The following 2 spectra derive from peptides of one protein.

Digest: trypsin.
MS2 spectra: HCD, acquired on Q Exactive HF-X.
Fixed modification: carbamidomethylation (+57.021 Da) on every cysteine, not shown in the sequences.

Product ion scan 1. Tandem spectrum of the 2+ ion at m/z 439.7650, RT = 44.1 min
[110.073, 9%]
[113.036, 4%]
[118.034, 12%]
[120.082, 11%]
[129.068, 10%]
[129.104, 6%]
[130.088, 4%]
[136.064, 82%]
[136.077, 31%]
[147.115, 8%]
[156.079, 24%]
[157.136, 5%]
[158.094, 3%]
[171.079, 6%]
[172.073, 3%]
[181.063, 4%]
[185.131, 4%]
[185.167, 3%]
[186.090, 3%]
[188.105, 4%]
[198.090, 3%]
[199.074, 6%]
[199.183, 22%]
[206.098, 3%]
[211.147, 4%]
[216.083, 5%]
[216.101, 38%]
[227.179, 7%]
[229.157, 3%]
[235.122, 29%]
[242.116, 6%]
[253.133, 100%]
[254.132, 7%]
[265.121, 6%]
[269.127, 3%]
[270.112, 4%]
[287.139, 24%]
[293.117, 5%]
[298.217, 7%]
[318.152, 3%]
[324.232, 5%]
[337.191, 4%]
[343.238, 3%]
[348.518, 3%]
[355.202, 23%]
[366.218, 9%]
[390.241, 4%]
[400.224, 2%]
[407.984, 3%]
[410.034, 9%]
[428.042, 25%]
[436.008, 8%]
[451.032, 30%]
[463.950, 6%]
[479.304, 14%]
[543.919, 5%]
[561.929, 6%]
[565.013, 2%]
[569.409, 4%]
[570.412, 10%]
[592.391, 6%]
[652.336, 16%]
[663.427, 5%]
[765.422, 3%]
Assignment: TNAILLPH
Match confidence: secure, 99%
Could also be: none close
Peak labels: [(110.073, "imm H"), (156.079, "y1"), (188.105, "a2"), (198.090, "b2-H2O"), (199.074, "b2-NH3"), (216.101, "b2"), (235.122, "y2-H2O"), (253.133, "y2"), (269.127, "b3-H2O"), (270.112, "b3-NH3"), (287.139, "b3"), (298.217, "internal-AIL"), (324.232, "internal-LLP"), (366.218, "y3"), (400.224, "b4"), (479.304, "y4"), (592.391, "y5"), (663.427, "y6")]

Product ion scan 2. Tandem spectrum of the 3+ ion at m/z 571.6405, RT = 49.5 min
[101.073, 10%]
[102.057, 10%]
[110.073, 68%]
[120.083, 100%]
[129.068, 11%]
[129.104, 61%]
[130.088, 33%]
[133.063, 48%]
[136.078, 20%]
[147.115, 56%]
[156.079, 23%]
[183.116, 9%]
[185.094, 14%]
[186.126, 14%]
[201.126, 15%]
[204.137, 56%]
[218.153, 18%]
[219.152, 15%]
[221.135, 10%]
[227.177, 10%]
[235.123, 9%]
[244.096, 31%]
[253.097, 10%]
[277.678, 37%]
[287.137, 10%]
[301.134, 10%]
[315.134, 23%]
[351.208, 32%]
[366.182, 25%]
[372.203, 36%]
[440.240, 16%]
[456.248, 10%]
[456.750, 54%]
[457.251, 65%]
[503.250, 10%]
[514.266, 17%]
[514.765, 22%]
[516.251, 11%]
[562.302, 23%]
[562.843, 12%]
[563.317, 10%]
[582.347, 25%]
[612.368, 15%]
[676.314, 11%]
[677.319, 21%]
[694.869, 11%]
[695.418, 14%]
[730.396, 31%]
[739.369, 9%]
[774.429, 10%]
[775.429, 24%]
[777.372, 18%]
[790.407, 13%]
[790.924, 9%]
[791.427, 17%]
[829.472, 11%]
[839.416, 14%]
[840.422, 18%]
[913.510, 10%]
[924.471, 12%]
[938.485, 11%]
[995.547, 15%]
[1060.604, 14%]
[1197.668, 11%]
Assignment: TRNPIIFAFHPSAQN
Match confidence: secure, 99%
Could also be: none close
Peak labels: [(101.073, "imm Q"), (110.073, "imm H"), (120.083, "imm F"), (133.063, "y1"), (244.096, "y2-NH3"), (287.137, "internal-SAQ"), (315.134, "y3-NH3"), (372.203, "b3"), (503.250, "internal-FAFH"), (516.251, "y5"), (582.347, "b5"), (695.418, "b6"), (790.924, "b14++"), (791.427, "b14++ isotope"), (913.510, "b8"), (1060.604, "b9"), (1197.668, "b10")]

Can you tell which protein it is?
Aldehyde-alcohol dehydrogenase (adhE, A0AAW9JXB7, Carnobacterium maltaromaticum).

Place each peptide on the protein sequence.
TRNPIIFAFHPSAQN (143-157), TNAILLPH (747-754).

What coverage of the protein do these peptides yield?
3% coverage, from 23 of 869 residues.